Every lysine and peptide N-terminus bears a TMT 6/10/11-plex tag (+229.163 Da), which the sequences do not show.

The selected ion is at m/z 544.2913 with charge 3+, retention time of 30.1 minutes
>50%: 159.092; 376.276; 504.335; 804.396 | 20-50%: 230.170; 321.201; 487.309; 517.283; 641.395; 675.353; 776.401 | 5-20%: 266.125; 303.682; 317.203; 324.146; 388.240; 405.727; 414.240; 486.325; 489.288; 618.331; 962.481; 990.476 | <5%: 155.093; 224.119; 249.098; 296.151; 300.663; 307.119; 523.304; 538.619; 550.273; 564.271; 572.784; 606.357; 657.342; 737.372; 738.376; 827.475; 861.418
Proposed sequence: SAETGEWHQK
Match probability: 99%
Error: +0.2 ppm
Matched intensity: 92%
Cleavages seen: 9 of 9
Protein's organism: Drosophila melanogaster
Annotation: {"376.276": "y1", "504.335": "y2", "641.395": "y3", "321.201": "y3++", "827.475": "y4", "414.240": "y4++", "317.203": "b1", "388.240": "b2", "517.283": "b3", "618.331": "b4", "675.353": "b5", "804.396": "b6", "990.476": "b7", "564.271": "b8++", "486.325": "y2-H2O", "487.309": "y2-NH3", "405.727": "y4-NH3++", "657.342": "b5-H2O", "489.288": "a3", "776.401": "a6", "962.481": "a7", "538.619": "p-NH3+++", "266.125": "internal HQ", "296.151": "internal WH-CO", "324.146": "internal WH", "159.092": "immonium W", "230.170": "whole tag"}

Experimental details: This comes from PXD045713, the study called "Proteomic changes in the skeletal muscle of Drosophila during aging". In terms of species, the sample is from Drosophila melanogaster. Recorded for this sample: run type: fraction series; strain: w1118; material: thorax (skeletal muscle), male; mixed conditions: age 1 week and 8 weeks; fraction: 9. Digestion protease: trypsin. MS2 spectra: HCD, acquired on Orbitrap Fusion.